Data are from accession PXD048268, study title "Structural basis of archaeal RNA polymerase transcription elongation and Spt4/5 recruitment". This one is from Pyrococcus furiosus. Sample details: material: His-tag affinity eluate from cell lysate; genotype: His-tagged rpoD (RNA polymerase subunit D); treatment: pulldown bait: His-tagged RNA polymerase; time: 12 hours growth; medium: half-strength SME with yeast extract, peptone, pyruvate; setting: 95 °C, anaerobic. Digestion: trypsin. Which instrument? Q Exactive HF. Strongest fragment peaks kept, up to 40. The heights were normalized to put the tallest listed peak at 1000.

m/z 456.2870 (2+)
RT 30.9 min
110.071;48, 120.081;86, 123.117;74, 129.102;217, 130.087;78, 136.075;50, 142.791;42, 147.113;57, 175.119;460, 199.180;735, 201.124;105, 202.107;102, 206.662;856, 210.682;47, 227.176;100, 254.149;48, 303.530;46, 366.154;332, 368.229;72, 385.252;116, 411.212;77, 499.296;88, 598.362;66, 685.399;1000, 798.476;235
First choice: IISVNPLR
Reliability: secure, 99%
Modifications: none
Calculated monoisotopic mass: 910.5600 Da
Bonds covered: 6 of 7
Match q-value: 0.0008
Protein match: Methylase (PFDSM3638_09185, A0A5C0XT27)
Taxon: Pyrococcus furiosus
Precursor neutral mass: 910.559 Da
Marked peaks:
175.119 y1
199.180 a2
201.124 int IS
227.176 b2
368.229 y3-NH3
385.252 y3
499.296 y4
598.362 y5
685.399 y6
798.476 y7